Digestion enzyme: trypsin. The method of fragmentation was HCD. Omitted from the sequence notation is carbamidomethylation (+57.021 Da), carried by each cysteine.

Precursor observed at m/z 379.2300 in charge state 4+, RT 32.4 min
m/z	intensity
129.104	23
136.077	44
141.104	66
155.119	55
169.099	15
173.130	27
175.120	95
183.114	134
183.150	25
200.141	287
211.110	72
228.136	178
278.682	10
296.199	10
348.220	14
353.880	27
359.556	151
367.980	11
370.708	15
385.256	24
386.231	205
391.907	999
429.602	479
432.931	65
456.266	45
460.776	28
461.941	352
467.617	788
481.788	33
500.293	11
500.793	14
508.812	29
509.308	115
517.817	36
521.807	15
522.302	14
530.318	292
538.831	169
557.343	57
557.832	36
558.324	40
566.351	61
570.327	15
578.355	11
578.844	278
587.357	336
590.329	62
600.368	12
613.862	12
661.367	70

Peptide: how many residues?
Length: 13 residues.

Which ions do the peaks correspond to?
{"175.120": "y1", "200.141": "a2", "211.110": "b2-NH3", "228.136": "b2", "348.220": "y6^2+", "359.556": "y9^3+", "385.256": "y3", "391.907": "y10^3+", "429.602": "y11^3+", "467.617": "y12^3+", "481.788": "y8-NH3^2+", "530.318": "y9-NH3^2+", "538.831": "y9^2+", "578.844": "y10-NH3^2+", "587.357": "y10^2+", "613.862": "b11^2+"}

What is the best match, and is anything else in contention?
INIPPQRGPRPIR (90%)

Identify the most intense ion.
m/z 391.907 is labelled y10^3+, which refers to the last 10 residues (PPQRGPRPIR), charge 3+.